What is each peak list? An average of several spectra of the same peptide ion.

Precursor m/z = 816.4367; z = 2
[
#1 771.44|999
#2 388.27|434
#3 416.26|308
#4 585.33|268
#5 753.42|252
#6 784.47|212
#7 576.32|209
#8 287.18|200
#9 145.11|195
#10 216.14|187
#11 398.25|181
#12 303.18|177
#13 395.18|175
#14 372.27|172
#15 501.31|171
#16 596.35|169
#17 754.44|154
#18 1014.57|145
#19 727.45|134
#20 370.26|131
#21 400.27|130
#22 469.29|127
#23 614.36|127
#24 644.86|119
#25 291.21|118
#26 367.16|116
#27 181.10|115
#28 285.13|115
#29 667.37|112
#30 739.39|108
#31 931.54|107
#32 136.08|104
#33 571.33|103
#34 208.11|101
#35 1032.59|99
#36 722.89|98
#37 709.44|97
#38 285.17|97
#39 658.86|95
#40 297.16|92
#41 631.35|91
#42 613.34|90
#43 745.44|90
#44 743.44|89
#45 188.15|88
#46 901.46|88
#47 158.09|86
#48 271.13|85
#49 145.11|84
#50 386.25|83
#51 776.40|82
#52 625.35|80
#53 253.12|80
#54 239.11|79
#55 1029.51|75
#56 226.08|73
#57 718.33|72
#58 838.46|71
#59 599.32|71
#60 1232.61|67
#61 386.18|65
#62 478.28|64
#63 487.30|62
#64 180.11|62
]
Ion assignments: 136.08 [immonium Y]; 145.11 [whole tag]; 158.09 [y1-NH3]; 216.14 [b1]; 287.18 [b2]; 372.27 [a3]; 400.27 [b3]; 469.29 [b4-H2O]; 478.28 [y4]; 487.30 [b4]; 613.34 [b6-H2O]; 625.35 [y5]; 631.35 [b6]; 739.39 [y6]; 776.40 [b7-H2O]; 838.46 [y7]; 1232.61 [y11]
Hits: {"(+144.10)-AALSGSYVNFGVFR": "99%"}
PTMs: an iTRAQ 4-plex tag on the N-terminus; Order taken from the database: G5-S6, G11-R14

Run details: This sample is of Plasmodium falciparum origin. Fragmentation mode: HCD.